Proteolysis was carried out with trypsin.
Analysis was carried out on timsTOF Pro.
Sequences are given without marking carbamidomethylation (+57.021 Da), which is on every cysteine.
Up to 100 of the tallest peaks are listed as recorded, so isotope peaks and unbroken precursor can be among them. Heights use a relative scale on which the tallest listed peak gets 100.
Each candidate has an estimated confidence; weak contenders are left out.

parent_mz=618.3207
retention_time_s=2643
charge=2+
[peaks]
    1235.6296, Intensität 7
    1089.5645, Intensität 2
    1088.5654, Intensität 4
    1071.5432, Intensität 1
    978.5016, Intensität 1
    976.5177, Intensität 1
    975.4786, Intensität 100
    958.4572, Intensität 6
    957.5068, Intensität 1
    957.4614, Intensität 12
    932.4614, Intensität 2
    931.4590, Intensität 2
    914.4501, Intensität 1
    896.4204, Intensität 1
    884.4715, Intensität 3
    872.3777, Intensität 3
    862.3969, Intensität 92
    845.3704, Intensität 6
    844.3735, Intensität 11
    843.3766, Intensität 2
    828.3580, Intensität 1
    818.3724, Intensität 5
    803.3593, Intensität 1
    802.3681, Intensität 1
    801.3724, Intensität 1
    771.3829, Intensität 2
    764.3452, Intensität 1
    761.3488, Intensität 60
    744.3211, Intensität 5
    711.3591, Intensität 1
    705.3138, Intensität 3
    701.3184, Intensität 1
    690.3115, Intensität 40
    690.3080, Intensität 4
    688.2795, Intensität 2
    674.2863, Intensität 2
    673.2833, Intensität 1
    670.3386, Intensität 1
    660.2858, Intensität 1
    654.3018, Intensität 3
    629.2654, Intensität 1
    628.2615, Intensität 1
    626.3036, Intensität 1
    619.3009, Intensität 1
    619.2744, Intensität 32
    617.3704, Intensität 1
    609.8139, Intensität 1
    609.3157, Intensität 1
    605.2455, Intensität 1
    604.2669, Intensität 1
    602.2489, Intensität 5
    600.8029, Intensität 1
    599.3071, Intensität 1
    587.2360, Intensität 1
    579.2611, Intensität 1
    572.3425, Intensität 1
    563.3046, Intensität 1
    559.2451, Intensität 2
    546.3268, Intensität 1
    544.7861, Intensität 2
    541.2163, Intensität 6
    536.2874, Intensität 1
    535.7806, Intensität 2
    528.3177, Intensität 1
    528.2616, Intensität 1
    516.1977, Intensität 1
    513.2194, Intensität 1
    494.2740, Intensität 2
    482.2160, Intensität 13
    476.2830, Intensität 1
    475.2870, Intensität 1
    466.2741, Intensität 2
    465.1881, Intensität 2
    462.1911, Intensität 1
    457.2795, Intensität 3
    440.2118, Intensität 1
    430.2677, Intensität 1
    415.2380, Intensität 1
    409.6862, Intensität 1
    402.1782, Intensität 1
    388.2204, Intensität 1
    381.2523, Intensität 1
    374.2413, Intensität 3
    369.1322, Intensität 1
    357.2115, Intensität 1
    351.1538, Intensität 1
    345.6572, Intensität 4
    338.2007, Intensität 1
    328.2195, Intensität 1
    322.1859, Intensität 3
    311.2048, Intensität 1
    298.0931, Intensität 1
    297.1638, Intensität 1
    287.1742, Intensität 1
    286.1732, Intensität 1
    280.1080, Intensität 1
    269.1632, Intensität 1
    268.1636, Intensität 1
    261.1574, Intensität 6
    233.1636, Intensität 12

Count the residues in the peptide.
Residue count: 10.

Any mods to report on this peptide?
No, there is none to report.

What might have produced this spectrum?
FILTAAHCFR
Assignment confidence: secure

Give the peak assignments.
322.1859 [y2] | 482.2160 [y3] | 690.3115 [y5] | 345.6572 [y5++] | 761.3488 [y6] | 862.3969 [y7] | 975.4786 [y8] | 1088.5654 [y9] | 544.7861 [y9++] | 261.1574 [b2] | 374.2413 [b3] | 475.2870 [b4] | 546.3268 [b5] | 914.4501 [b8] | 465.1881 [y3-NH3] | 602.2489 [y4-NH3] | 673.2833 [y5-NH3] | 744.3211 [y6-NH3] | 844.3735 [y7-H2O] | 957.4614 [y8-H2O] | 1071.5432 [y9-NH3] | 535.7806 [y9-H2O++] | 457.2795 [b4-H2O] | 528.3177 [b5-H2O] | 233.1636 [a2] | 609.3157 [prec-H2O++] | 609.8139 [prec-NH3++] | 1235.6296 [prec] | 268.1636 [LTA-H2O internal] | 286.1732 [LTA internal] | 298.0931 [HC internal] | 328.2195 [ILT internal] | 357.2115 [LTAA internal] | 369.1322 [AHC internal] | 516.1977 [AHCF internal] | 536.2874 [y9-H2O++ isotope] | 845.3704 [y7-H2O isotope] | 958.4572 [y8-H2O isotope] | 1089.5645 [y9 isotope]